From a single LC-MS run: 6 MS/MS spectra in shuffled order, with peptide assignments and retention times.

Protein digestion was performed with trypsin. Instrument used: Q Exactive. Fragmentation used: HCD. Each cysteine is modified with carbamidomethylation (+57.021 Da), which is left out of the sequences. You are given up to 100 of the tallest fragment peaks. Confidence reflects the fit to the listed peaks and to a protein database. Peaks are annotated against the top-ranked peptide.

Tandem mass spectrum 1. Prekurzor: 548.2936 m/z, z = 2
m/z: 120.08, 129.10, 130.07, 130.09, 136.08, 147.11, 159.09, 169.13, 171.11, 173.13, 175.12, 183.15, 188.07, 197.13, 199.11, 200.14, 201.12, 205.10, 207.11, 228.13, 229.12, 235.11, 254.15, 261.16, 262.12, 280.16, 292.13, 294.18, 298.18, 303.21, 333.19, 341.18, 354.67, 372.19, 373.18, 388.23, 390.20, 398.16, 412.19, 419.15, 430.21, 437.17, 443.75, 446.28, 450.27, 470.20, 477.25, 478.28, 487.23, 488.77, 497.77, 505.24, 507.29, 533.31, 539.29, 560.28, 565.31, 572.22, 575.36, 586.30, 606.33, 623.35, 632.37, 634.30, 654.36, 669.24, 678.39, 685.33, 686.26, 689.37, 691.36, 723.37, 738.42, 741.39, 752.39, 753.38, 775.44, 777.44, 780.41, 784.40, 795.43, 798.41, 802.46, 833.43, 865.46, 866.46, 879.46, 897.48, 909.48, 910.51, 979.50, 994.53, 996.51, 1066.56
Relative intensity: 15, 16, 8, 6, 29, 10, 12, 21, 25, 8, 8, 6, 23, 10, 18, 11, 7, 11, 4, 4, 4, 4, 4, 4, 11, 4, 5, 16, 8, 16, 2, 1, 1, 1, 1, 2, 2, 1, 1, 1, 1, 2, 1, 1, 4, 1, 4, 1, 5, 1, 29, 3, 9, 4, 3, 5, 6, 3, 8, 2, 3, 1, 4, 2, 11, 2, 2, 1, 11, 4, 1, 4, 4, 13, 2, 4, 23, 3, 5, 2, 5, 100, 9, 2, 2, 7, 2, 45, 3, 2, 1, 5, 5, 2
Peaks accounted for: y1 +K = 147.11 | y2 +F = 294.18 | y4 +GV = 450.27 | y5 +G = 507.29 | y5++ = 254.15 | y6 +F = 654.36 | y7 +S = 741.39 | y8 +G = 798.41 | y9 +V = 897.48 | y10 +P = 994.53 | y10++ = 497.77 | b2 +TP = 199.11 | b3 +V = 298.18 | y1-H2O = 129.10 | y1-NH3 = 130.09 | y8-H2O = 780.41 | y10-H2O++ = 488.77 | b3-H2O = 280.16 | b8-H2O = 685.33 | b9-H2O = 784.40 | a2 = 171.11 | p-H2O++ = 539.29 | PV-CO internal = 169.13 | PV internal = 197.13 | FG internal = 205.10 | SF-CO internal = 207.11 | SF internal = 235.11 | FGG internal = 262.12 | GSF internal = 292.13 | PVGS internal = 341.18 | F immonium = 120.08
Potential peptides: {"TPVGSFGGVFK": "99%"}
Elution time: 55.5 minutes

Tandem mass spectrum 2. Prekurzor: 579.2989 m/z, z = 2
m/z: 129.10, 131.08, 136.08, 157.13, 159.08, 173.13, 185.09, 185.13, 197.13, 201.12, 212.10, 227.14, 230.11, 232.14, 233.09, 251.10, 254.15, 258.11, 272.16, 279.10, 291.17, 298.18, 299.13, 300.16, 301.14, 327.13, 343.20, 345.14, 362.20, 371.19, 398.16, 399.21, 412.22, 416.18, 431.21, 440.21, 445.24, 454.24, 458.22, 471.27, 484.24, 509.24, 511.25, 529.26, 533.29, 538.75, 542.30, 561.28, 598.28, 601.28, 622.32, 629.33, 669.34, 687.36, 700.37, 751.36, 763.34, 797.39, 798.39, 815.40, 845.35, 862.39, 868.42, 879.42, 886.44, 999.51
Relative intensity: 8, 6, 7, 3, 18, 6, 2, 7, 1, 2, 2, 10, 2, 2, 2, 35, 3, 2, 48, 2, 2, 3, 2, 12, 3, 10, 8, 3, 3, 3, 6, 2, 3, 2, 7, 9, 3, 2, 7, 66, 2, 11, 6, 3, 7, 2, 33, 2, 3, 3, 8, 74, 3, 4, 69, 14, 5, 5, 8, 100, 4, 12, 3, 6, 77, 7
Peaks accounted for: y2 +GR = 232.14 | y5 +PAA = 471.27 | y6 +A = 542.30 | y7 +S = 629.33 | y8 +A = 700.37 | y9 +D = 815.40 | y10 +A = 886.44 | y11 +L = 999.51 | b2 +SA = 159.08 | b3 +L = 272.16 | b4 +A = 343.20 | b5 +D = 458.22 | b6 +A = 529.26 | y5-NH3 = 454.24 | y9-H2O = 797.39 | y10-H2O = 868.42 | b3-H2O = 254.15 | b5-H2O = 440.21 | b6-H2O = 511.25 | b7-H2O = 598.28 | a2 = 131.08 | AL-CO internal = 157.13 | AL internal = 185.13 | ASA-H2O internal = 212.10 | ASA internal = 230.11 | ADA internal = 258.11 | LAD internal = 300.16 | ADAS internal = 345.14 | ALAD internal = 371.19
Potential peptides: {"SALADASAPAAGR": "99%"}
Elution time: 28.0 minutes

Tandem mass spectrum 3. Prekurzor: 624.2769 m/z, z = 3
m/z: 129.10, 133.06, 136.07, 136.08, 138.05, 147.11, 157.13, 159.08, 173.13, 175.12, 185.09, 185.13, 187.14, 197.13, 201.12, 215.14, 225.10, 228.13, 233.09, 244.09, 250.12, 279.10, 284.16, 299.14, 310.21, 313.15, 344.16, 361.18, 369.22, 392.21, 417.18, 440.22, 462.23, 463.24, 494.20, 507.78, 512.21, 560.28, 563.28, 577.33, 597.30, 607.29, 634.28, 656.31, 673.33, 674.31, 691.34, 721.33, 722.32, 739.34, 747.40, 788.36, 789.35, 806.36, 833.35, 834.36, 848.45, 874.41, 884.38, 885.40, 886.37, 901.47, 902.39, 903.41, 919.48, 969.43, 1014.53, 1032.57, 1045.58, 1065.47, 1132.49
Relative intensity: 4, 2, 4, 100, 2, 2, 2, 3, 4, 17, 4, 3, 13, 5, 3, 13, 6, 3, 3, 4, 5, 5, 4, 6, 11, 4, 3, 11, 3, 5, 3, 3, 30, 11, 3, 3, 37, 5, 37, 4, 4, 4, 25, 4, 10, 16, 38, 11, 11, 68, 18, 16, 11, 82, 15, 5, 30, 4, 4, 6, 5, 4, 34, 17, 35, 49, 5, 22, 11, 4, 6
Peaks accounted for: y1 +R = 175.12 | y3 +GE = 361.18 | y4 +T = 462.23 | y5 +T = 563.28 | y6 +Q = 691.34 | y7 +D = 806.36 | y8 +Y = 969.43 | y9 +Y = 1132.49 | b2 +HS = 225.10 | b5 +GTE = 512.21 | b6++ +L = 313.15 | b7 +N = 739.34 | b8 +Y = 902.39 | b9 +Y = 1065.47 | y6-H2O = 673.33 | y6-NH3 = 674.31 | b5-H2O = 494.20 | b7-H2O = 721.33 | b8-H2O = 884.38 | GT internal = 159.08 | LN internal = 228.13 | DQ internal = 244.09 | YD internal = 279.10 | Y immonium = 136.08
Potential peptides: {"HSGTELNYYDQTTGER": "99%"}
Elution time: 36.6 minutes

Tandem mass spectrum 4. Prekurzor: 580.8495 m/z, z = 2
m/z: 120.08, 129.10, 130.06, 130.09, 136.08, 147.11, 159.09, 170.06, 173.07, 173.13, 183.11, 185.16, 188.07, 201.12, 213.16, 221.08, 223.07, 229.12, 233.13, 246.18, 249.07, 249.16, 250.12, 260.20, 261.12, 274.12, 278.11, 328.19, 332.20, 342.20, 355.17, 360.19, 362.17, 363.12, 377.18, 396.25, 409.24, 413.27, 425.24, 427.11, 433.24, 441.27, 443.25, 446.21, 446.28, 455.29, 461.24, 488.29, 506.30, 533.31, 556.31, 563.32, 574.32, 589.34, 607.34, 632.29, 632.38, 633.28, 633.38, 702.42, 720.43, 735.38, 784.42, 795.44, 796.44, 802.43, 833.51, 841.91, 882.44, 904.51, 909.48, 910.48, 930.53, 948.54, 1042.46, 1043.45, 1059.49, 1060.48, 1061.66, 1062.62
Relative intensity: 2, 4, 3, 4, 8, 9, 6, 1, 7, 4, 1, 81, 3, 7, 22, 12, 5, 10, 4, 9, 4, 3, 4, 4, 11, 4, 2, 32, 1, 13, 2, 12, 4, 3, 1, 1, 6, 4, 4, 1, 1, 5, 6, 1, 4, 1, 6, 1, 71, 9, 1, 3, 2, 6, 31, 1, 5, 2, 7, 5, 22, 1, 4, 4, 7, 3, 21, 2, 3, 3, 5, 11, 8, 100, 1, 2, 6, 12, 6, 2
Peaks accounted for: y1 +K = 147.11 | y2 +V = 246.18 | y3 +Y = 409.24 | y4 +P = 506.30 | y5 +T = 607.34 | y6 +L = 720.43 | y7 +L = 833.51 | y8 +D = 948.54 | b2 +VI = 213.16 | b3 +D = 328.19 | b4 +L = 441.27 | y1-H2O = 129.10 | y1-NH3 = 130.09 | y4-H2O = 488.29 | y5-H2O = 589.34 | y6-H2O = 702.42 | y8-H2O = 930.53 | a2 = 185.16 | a4 = 413.27 | ID-CO internal = 201.12 | ID internal = 229.12 | PY-CO internal = 233.13 | PY internal = 261.12 | IDL internal = 342.20 | PYV internal = 360.19 | TPY internal = 362.17 | DLLT internal = 443.25 | IDLL internal = 455.29 | TPYV internal = 461.24 | Y immonium = 136.08
Potential peptides: {"VIDLLTPYVK": "99%"}
Elution time: 68.4 minutes

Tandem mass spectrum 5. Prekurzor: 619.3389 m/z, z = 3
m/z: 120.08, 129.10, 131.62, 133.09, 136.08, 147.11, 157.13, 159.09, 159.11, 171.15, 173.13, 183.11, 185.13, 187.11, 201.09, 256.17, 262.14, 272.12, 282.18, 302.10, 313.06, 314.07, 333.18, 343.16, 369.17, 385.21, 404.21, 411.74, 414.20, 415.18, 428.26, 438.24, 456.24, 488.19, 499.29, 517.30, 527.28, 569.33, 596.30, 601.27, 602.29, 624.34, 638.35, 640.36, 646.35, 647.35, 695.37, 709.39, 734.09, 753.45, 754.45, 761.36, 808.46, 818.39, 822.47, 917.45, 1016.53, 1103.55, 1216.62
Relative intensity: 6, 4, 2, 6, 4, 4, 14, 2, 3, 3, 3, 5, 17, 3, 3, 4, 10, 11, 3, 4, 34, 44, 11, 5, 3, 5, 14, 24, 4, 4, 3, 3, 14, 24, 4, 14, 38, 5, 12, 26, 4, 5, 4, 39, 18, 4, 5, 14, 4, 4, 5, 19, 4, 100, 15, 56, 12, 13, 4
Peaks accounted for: y1 +K = 147.11 | y2 +D = 262.14 | y3 +A = 333.18 | y4 +A = 404.21 | y5 +L = 517.30 | y7 +DE = 761.36 | y8 +G = 818.39 | y9 +V = 917.45 | y10 +V = 1016.53 | y11 +S = 1103.55 | b2 +LA = 185.13 | b3 +A = 256.17 | b5 +AE = 456.24 | b6 +A = 527.28 | b7 +I = 640.36 | b8 +L = 753.45 | y1-H2O = 129.10 | y5-H2O = 499.29 | b5-H2O = 438.24 | b9-H2O = 822.47 | a2 = 157.13 | SV-CO internal = 159.11 | SV internal = 187.11 | AE internal = 201.09 | AAE internal = 272.12 | GDE internal = 302.10 | AAAE internal = 343.16 | AEAI internal = 385.21 | GDEL internal = 415.18
Potential peptides: {"LAAAEAILSVVGDELAADK": "98%"}
Elution time: 81.7 minutes

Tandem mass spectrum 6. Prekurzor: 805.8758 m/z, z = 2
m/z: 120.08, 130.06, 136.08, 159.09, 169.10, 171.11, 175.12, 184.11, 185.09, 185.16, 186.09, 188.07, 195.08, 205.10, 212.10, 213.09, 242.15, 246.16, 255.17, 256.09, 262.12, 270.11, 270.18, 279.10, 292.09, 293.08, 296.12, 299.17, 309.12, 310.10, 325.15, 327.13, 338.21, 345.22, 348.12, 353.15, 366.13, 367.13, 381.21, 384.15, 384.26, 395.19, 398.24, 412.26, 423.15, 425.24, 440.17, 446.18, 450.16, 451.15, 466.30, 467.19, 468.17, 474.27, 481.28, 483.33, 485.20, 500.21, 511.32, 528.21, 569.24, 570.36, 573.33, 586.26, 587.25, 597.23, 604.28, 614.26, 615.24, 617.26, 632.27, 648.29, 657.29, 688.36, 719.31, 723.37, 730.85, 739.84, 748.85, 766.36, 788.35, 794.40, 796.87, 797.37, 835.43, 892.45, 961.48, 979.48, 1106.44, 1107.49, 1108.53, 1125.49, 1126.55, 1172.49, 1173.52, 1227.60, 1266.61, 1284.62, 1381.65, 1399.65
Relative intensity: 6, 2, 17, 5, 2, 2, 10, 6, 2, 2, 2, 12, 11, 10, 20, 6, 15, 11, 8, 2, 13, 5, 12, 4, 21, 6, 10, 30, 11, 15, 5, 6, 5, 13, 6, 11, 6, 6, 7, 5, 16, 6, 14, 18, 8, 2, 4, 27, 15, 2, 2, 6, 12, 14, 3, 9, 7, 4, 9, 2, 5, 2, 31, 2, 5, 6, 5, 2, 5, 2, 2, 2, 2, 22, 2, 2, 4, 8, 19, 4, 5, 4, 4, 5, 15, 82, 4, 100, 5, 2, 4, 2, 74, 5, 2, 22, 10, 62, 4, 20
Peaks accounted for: y1 +R = 175.12 | y2 +A = 246.16 | y3 +V = 345.22 | y4 +E = 474.27 | y5 +V = 573.33 | y6 +D = 688.36 | y7 +F = 835.43 | y8 +G = 892.45 | y9 +S = 979.48 | y10 +F = 1126.55 | y11 +T = 1227.60 | y12 +G = 1284.62 | y13 +D = 1399.65 | y14++ +P = 748.85 | b2 +NP = 212.10 | b3 +D = 327.13 | b4 +G = 384.15 | b5 +T = 485.20 | b6 +F = 632.27 | y10-H2O = 1108.53 | y12-H2O = 1266.61 | y13-H2O = 1381.65 | y14-H2O++ = 739.84 | b2-NH3 = 195.08 | b3-H2O = 309.12 | b3-NH3 = 310.10 | b4-NH3 = 367.13 | b5-H2O = 467.19 | b5-NH3 = 468.17 | b6-H2O = 614.26 | b6-NH3 = 615.24 | a2 = 184.11 | a6 = 604.28 | p-H2O++ = 796.87 | p-NH3++ = 797.37 | VA internal = 171.11 | PD-CO internal = 185.09 | GF internal = 205.10 | PD internal = 213.09 | PDG internal = 270.11 | F immonium = 120.08
Potential peptides: {"NPDGTFSGFDVEVAR": "99%"}
Elution time: 59.3 minutes